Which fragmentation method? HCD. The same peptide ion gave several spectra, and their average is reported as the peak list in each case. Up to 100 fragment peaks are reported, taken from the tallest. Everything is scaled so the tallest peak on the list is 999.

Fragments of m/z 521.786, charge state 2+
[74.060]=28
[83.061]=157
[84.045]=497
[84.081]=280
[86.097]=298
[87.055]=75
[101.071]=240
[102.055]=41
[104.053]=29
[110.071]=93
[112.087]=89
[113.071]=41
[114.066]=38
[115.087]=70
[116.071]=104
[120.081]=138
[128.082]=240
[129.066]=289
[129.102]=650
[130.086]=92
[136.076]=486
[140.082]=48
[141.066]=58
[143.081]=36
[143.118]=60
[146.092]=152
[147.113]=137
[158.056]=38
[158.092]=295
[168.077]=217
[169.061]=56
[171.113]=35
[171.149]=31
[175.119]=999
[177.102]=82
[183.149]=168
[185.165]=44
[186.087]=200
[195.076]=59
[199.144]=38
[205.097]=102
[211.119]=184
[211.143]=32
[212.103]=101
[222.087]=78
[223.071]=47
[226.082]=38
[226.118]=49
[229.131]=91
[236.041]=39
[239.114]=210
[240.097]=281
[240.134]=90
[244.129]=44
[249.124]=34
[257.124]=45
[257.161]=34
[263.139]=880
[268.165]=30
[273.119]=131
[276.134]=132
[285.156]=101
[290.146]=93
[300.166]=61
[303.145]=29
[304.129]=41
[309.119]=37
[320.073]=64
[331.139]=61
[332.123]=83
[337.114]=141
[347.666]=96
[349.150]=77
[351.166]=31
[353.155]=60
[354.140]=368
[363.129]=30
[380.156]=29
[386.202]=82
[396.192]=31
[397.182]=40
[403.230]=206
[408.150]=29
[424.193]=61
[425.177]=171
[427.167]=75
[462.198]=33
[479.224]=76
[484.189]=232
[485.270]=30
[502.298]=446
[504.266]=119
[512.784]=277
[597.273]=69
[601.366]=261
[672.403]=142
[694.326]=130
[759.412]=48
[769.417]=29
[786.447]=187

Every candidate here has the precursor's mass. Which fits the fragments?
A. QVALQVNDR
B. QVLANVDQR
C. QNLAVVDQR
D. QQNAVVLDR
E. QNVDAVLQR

D.

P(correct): 99%
Peak labels: 175.119 (y1), 84.045 (imm. Q-17), 502.298 (y4), 354.140 (b3-17), 86.097 (imm. L/I), 158.092 (y1-17), 240.097 (b2-17), 512.784 (precursor-18^2), 601.366 (y5), 101.071 (a1), 239.114 (b2-18), 403.230 (y3), 786.447 (y7), 425.177 (b4-17), 672.403 (y6), 273.119 (y2-17), 285.156 (int. NAV), 290.146 (y2), 229.131 (a2), 112.087 (imm. R-17), 386.202 (y3-17), 87.055 (imm. N), 424.193 (b4-18), 353.155 (b3-18), 257.124 (b2), 485.270 (y4-17), 769.417 (y7-17)